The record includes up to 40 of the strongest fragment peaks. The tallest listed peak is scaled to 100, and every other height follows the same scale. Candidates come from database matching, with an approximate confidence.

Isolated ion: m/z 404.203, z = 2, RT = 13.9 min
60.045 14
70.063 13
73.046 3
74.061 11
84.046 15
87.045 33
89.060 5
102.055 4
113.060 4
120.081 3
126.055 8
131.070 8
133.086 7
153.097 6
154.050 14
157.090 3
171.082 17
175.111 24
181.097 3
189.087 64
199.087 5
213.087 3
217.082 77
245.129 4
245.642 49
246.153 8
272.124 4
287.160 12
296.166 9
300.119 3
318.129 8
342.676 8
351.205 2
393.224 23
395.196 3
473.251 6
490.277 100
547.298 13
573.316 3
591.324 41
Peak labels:
- 490.277: y4
- 217.082: b2
- 189.087: a2
- 245.642: y4^2
- 591.324: y5
- 393.224: y3
- 60.045: a1
- 70.063: imm. P
- 287.160: y5-18^2
- 74.061: imm. T
- 296.166: y5^2
- 246.153: y2
- 318.129: b3
- 473.251: y4-17
- 245.129: internal-PF
- 102.055: imm. E
- 300.119: b3-18
- 395.196: precursor-18^2
- 573.316: y5-18
- 120.081: imm. F
Best candidate: SETPFAR (0.80)
Measured neutral mass: 806.391 Da

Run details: The sample comes from Mus musculus. The study asks whether transglutaminase 3 (TGM3) cross-links the MUC2 mucin and stabilizes the colonic mucus layer. Colonic mucus from wild-type and Tgm3 knockout mice was separated by composite agarose-PAGE, and MUC2 bands were excised and analysed by LC-MS/MS to characterise the mucin. Experimental condition: strain: C57BL/6N; material: colonic mucus, MUC2 gel band; genotype: wild type. The peptides result from digestion with trypsin. Source instrument: Q Exactive HF.